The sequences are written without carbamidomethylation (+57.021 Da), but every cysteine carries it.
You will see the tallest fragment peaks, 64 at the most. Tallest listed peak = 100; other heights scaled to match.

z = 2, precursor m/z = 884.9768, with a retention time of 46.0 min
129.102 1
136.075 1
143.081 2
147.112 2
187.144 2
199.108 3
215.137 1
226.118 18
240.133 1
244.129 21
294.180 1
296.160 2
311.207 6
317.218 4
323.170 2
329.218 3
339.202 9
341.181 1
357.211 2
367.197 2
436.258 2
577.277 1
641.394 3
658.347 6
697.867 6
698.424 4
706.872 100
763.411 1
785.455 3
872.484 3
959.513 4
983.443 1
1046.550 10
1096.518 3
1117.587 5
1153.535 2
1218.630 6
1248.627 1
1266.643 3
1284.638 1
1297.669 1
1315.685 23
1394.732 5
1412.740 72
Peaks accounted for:
147.11 → y1
317.22 → y3
641.39 → y7
698.42 → y8
785.46 → y9
872.48 → y10
959.51 → y11
1046.55 → y12
1117.59 → y13
1218.63 → y14
1315.69 → y15
658.35 → y15 2+
1412.74 → y16
706.87 → y16 2+
763.41 → y17 2+
143.08 → b2
244.13 → b3
357.21 → b4
129.10 → y1-H2O
1297.67 → y15-H2O
1394.73 → y16-H2O
697.87 → y16-H2O 2+
226.12 → b3-H2O
339.20 → b4-H2O
436.26 → b5-H2O
329.22 → a4
187.14 → int TL-CO
199.11 → int PT
215.14 → int TL
296.16 → int PPT
367.20 → int PPTA
Best hit: AATLPPTASSSSGPGGIGLK
Est. probability: 0.99
PTMs: none
Formula: C76H129N21O27
Cleavages seen: 14 of 19
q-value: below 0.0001
Taxon: Sordaria macrospora
Order not fixed by the main ion series: P14-I17, G18-L19

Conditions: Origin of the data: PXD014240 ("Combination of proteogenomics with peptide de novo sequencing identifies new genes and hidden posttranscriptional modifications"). The analysed material came from Sordaria macrospora. Conditions of this sample: strain: R19027 (wild type); genotype: wild type; genome: PRJNA391581; material: mycelium; time: 7 days; medium: BMM liquid medium; method: trypsin digestion, pH 8. The digest was prepared with trypsin.